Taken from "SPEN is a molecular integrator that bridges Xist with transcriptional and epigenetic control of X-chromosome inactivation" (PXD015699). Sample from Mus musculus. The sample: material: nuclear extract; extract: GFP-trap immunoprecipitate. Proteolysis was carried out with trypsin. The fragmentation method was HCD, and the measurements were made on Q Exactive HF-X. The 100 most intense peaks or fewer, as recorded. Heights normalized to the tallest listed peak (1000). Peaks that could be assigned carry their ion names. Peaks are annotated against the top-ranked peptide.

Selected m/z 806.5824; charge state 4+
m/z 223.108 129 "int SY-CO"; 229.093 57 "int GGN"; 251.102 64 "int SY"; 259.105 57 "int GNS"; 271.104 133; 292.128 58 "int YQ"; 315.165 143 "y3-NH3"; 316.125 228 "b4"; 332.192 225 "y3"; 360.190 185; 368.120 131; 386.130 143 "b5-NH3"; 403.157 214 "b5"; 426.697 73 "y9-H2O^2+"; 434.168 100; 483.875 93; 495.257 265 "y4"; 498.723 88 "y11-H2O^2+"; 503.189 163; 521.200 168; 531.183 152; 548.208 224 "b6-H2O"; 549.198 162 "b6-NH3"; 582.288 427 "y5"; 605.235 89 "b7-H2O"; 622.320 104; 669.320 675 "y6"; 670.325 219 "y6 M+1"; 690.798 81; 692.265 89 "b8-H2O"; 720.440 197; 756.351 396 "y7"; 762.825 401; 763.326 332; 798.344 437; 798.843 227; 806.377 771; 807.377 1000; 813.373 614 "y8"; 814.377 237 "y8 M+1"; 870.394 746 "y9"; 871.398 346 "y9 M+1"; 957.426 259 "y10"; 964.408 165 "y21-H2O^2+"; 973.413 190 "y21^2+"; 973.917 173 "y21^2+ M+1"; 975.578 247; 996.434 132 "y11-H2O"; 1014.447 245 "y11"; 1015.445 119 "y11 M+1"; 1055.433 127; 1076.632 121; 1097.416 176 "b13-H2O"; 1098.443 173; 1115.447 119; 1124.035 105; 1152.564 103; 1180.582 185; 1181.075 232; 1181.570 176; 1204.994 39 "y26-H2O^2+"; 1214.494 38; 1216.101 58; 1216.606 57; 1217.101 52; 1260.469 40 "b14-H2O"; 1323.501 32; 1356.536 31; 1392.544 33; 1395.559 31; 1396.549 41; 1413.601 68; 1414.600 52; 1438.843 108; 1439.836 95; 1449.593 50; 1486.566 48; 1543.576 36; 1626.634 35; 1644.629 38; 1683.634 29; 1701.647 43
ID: SGGNSYGSSGSSSYNTGSHGGYGTGSGGSSSYQGK
Reliability: 90%
Modifications: none; Theoretical neutral mass: 3222.2994 Da; Precursor error: +0.3 ppm; Protein: Interleukin enhancer-binding factor 3 (Ilf3, Q9Z1X4); Protein positions: 818-852; Taxon: Mus musculus; Measured neutral mass: 3222.300 Da; Residues whose order the peaks leave open: S1-N4, Y6-Y14, N15-T24, Q33-K35